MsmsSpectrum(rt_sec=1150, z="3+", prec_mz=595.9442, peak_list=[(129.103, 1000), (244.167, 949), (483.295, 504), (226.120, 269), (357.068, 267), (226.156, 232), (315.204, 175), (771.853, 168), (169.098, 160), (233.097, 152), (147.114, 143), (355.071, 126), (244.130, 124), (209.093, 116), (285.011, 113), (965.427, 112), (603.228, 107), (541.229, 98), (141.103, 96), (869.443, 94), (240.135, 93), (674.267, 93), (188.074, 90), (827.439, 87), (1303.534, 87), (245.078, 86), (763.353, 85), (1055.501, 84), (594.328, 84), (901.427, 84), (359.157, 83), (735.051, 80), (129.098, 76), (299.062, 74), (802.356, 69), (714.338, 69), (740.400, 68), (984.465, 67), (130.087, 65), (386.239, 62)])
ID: DKDEDKADEEQPAAPK
Estimated confidence: 0.99
Modified residues: none
Molecular formula: C73H116N20O32
Calculated mass: 1784.8065 Da
Error: +2.4 ppm
Intensity explained: 75%
Bond coverage: 12 of 15
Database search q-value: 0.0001
Protein match: Mono-ADP ribosylhydrolase 2 (macrod2, A0A671YPJ0)
Protein positions: 353-368
Precursor neutral mass: 1784.811 Da
Interpreted peaks: 129.10: y1-H2O | 244.17: y2 | 483.30: y5 | 226.12: b2-H2O | 226.16: y2-H2O | 315.20: y3 | 771.85: y14++ | 169.10: int. PA | 147.11: y1 | 244.13: b2 | 603.23: b5 | 141.10: int. PA-CO | 869.44: y8 | 240.14: int. PAA | 1303.53: b11 | 245.08: int. DE | 1055.50: y10 | 594.33: y6-NH3 | 359.16: b3 | 802.36: b7 | 714.34: y13++ | 740.40: y7 | 984.47: y9 | 130.09: y1-NH3 | 386.24: y4

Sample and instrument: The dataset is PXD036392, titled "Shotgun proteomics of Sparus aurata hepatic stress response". This sample is of Sparus aurata origin. Conditions of this sample: material: liver; trial: overcrowding; time: 54 days. The protease used was trypsin. Source instrument: Q Exactive.